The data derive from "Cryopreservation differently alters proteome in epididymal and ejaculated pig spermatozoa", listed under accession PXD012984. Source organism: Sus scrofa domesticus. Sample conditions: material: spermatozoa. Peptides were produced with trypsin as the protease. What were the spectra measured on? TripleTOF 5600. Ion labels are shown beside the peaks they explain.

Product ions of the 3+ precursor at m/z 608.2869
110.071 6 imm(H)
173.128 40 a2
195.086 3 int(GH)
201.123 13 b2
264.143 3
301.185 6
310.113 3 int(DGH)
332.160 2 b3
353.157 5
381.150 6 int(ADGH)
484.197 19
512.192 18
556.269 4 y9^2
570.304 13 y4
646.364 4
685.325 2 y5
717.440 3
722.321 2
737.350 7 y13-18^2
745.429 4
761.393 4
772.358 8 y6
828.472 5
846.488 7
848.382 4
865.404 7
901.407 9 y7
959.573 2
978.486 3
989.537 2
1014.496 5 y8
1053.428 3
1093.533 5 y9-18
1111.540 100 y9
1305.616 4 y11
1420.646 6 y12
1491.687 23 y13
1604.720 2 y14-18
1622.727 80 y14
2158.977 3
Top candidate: TVMADGHPLESDTFFR 99%
PTMs: none; Monoisotopic mass: 1821.8356 Da; Precursor mass error: +1.8 ppm; Explained intensity: 77%; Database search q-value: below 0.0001; Observed mass: 1821.839 Da